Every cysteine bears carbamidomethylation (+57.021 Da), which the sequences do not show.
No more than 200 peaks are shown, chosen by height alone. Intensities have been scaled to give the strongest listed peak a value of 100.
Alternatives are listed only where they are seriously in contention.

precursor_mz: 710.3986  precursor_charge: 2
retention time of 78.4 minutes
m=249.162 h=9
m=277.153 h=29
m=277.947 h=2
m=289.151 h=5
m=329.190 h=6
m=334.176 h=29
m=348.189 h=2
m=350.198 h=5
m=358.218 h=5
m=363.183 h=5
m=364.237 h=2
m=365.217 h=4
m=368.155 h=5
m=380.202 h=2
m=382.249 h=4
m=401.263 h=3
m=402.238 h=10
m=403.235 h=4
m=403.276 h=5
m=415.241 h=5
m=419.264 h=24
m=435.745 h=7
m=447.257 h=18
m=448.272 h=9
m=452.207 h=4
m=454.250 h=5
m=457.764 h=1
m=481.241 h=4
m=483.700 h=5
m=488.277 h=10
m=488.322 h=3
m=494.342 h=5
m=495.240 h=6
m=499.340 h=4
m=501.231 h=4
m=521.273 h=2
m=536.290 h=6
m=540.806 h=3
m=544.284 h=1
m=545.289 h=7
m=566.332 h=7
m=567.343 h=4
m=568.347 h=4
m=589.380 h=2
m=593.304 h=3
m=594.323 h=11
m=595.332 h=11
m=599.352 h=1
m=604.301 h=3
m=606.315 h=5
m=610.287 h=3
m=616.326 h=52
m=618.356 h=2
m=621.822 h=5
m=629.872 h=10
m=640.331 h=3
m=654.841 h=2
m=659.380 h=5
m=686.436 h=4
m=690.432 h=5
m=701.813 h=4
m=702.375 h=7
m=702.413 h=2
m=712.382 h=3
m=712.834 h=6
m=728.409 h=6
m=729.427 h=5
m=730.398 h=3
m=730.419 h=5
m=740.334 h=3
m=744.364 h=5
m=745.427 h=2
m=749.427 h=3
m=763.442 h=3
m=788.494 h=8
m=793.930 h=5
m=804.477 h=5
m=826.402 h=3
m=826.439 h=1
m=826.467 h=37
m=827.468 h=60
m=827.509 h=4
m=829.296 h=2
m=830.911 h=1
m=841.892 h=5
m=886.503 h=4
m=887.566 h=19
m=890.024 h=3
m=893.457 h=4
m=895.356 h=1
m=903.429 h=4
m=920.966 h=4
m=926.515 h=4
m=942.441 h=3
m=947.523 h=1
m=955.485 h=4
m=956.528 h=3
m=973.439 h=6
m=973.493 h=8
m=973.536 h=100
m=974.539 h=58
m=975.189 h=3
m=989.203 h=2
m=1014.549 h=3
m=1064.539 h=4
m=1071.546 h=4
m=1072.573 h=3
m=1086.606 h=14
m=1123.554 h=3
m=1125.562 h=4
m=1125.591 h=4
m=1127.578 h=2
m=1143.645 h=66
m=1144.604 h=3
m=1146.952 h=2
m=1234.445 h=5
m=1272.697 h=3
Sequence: YLGIFPLPGVSEK (99%)
Precursor mass error: +1.2 ppm
Share of listed intensity explained: 51%
Bond coverage: 7 of 12
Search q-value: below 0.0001
Residues the ladder does not order: Y1-L2, P8-V10, S11-K13
Matched peaks:
973.54 → y9
1143.65 → y11
974.54 → y9 iso1
616.33 → y6
826.47 → y8
334.18 → b3
277.15 → b2
419.26 → a4
447.26 → b4
1086.61 → y10
594.32 → b5
249.16 → a2
566.33 → a5
363.18 → y3
804.48 → b7
729.43 → y7
365.22 → y7^2+
712.38 → y7-17
956.53 → y9-17

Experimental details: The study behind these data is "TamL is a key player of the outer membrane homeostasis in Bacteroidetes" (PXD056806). The sample was sourced from Flavobacterium johnsoniae. Sample conditions: medium: CYE medium. Digest: trypsin. Mass spectrometer: timsTOF Pro.